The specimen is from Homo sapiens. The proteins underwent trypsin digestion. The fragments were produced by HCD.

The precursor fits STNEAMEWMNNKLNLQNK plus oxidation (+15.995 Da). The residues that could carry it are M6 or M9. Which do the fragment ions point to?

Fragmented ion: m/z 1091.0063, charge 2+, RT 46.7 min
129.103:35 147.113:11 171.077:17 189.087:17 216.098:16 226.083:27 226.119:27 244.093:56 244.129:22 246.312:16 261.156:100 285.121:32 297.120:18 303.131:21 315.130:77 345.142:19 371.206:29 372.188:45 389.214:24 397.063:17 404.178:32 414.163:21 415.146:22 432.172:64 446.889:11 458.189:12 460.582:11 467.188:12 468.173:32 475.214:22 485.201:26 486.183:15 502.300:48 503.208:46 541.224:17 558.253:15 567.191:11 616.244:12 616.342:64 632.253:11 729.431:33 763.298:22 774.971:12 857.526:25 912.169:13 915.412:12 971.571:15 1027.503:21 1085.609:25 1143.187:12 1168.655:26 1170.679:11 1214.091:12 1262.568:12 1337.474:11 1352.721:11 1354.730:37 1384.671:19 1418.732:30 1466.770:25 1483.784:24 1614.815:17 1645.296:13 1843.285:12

The observation of b7 at 763.298 and y11 at 1418.732 is consistent with M9 and inconsistent with M6. The residue carrying it is M9: STNEAMEWM[+15.9949]NNKLNLQNK.

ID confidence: high, 99%
What each peak is: 147.113 is y1, 261.156 is y2, 389.214 is y3, 502.300 is y4, 616.342 is y5, 729.431 is y6, 857.526 is y7, 971.571 is y8, 1085.609 is y9, 1418.732 is y11, 189.087 is b2, 303.131 is b3, 432.172 is b4, 503.208 is b5, 763.298 is b7, 129.103 is y1-H2O, 244.129 is y2-NH3, 371.206 is y3-H2O, 372.188 is y3-NH3, 1354.730 is y11-CH4SO, 1614.815 is y13-CH4SO, 171.077 is b2-H2O, 285.121 is b3-H2O, 414.163 is b4-H2O, 415.146 is b4-NH3, 485.201 is b5-H2O, 486.183 is b5-NH3, 616.244 is b6-H2O, 404.178 is a4, 475.214 is a5, 216.098 is int TN, 226.083 is int NE-H2O, 244.093 is int NE, 297.120 is int NEA-H2O, 315.130 is int NEA, 345.142 is int TNE